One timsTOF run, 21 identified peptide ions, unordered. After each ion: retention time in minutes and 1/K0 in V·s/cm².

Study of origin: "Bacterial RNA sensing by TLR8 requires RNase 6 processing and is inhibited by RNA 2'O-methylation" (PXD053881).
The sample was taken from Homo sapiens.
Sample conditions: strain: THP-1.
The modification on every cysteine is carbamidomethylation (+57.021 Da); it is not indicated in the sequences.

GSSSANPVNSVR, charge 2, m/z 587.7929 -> 1/K0 0.879, RT 10.6 min
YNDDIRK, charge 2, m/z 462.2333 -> 1/K0 0.794, RT 6.1 min
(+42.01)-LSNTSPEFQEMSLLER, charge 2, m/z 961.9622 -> 1/K0 1.154, RT 78.7 min
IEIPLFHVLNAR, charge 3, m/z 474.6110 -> 1/K0 0.810, RT 80.3 min
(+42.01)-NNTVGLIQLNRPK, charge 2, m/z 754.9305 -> 1/K0 1.057, RT 49.1 min
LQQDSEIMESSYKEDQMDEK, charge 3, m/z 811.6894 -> 1/K0 0.926, RT 36.5 min
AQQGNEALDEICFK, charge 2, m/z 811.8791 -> 1/K0 1.050, RT 53.7 min
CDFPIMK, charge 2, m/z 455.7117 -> 1/K0 0.841, RT 40.2 min
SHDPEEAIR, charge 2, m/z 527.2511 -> 1/K0 0.887, RT 7.8 min
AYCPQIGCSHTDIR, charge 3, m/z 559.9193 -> 1/K0 0.825, RT 25.2 min
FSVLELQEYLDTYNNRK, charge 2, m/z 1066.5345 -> 1/K0 1.278, RT 84.0 min
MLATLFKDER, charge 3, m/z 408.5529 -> 1/K0 0.790, RT 41.1 min
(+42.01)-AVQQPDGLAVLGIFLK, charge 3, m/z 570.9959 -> 1/K0 0.877, RT 93.8 min
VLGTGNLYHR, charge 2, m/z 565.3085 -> 1/K0 0.931, RT 20.2 min
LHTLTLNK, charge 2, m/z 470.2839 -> 1/K0 0.822, RT 14.4 min
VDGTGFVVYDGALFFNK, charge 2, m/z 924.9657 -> 1/K0 1.126, RT 85.6 min
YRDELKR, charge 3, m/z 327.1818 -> 1/K0 0.675, RT 4.4 min
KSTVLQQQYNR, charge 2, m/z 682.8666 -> 1/K0 0.956, RT 9.1 min
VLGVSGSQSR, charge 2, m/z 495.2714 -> 1/K0 0.839, RT 11.4 min
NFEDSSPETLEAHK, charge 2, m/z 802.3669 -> 1/K0 1.047, RT 26.0 min
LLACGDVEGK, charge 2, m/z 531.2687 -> 1/K0 0.875, RT 19.3 min